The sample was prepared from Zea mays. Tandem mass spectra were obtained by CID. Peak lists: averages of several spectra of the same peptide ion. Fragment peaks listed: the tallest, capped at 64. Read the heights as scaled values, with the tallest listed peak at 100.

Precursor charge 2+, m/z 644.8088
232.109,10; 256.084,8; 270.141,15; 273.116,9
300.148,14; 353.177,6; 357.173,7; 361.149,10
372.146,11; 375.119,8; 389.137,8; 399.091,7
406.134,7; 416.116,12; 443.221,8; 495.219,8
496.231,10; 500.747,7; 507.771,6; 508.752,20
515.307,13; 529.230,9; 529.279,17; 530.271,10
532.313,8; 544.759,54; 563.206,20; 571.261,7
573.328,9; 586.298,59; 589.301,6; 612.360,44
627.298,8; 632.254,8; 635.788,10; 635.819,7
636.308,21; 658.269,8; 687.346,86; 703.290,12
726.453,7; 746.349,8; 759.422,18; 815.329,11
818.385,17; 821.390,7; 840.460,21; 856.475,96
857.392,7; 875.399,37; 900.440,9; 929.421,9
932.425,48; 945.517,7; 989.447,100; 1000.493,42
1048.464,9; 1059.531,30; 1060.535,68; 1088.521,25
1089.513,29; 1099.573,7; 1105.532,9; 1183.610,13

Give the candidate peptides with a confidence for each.
1. AEVGGGMTGPAWR [99%]

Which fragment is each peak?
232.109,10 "?"; 256.084,8 "?"; 270.141,15 "?"; 273.116,9 "?"
300.148,14 "b3"; 353.177,6 "?"; 357.173,7 "b4"; 361.149,10 "?"
372.146,11 "?"; 375.119,8 "?"; 389.137,8 "?"; 399.091,7 "?"
406.134,7 "?"; 416.116,12 "?"; 443.221,8 "?"; 495.219,8 "y10++"
496.231,10 "?"; 500.747,7 "?"; 507.771,6 "?"; 508.752,20 "?"
515.307,13 "?"; 529.230,9 "?"; 529.279,17 "y4"; 530.271,10 "?"
532.313,8 "?"; 544.759,54 "y11++"; 563.206,20 "?"; 571.261,7 "?"
573.328,9 "?"; 586.298,59 "y5"; 589.301,6 "?"; 612.360,44 "?"
627.298,8 "?"; 632.254,8 "?"; 635.788,10 "parent-H2O++"; 635.819,7 "?"
636.308,21 "?"; 658.269,8 "?"; 687.346,86 "y6"; 703.290,12 "b8"
726.453,7 "?"; 746.349,8 "?"; 759.422,18 "?"; 815.329,11 "?"
818.385,17 "y7"; 821.390,7 "?"; 840.460,21 "?"; 856.475,96 "?"
857.392,7 "b10"; 875.399,37 "y8"; 900.440,9 "?"; 929.421,9 "?"
932.425,48 "y9"; 945.517,7 "?"; 989.447,100 "y10"; 1000.493,42 "?"
1048.464,9 "?"; 1059.531,30 "?"; 1060.535,68 "?"; 1088.521,25 "y11"
1089.513,29 "y11 isotope"; 1099.573,7 "?"; 1105.532,9 "?"; 1183.610,13 "?"

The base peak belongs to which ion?
Peak m/z 989.447 -> y10: the last 10 residues (GGGMTGPAWR), charge 1+.